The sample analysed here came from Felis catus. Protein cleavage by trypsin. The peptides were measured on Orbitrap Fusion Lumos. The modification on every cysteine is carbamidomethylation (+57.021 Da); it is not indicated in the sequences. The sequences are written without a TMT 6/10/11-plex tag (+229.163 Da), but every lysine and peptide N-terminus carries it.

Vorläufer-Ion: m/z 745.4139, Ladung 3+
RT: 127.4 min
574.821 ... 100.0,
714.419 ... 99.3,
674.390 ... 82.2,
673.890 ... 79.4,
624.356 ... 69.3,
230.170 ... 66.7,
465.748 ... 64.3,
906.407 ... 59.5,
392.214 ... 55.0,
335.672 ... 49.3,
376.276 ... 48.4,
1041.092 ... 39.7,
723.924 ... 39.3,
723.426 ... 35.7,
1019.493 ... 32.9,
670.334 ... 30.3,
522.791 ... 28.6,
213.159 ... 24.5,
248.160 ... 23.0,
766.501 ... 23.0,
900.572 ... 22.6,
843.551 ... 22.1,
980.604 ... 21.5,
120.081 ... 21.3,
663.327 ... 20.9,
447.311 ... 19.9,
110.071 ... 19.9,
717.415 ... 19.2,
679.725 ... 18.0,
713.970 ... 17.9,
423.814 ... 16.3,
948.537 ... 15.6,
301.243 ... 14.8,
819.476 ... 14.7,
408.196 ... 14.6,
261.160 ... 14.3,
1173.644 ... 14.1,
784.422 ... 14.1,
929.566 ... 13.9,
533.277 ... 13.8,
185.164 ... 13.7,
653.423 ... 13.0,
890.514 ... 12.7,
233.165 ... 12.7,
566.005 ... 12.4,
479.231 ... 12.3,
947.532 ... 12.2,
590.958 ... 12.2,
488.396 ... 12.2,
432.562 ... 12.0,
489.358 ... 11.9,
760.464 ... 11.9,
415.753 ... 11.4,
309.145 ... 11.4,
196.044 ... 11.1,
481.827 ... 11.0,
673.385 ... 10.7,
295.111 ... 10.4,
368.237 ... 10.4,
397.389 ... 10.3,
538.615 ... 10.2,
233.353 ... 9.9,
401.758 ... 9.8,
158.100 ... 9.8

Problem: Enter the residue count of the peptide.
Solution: Residue count: 17.

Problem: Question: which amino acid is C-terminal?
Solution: Lysine (K).

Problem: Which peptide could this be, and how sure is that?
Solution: SDTHIFIIMGASGDLAK (confidence 99%)

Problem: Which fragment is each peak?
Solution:
110.07: immonium H
120.08: immonium F
230.17: cleaved tag
335.67: b4 2+
376.28: y1
392.21: b5 2+
447.31: y2
465.75: b6 2+
533.28: b3
670.33: b4
819.48: y6
890.51: y7
947.53: y8
1173.64: y10-H2O

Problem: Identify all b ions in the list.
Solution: b3, b4, b5 and b6.

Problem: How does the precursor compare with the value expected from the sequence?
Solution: We calculate m/z 745.4134, so the error is +0.7 ppm.

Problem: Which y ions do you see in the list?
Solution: y1, y2, y6, y7 and y8.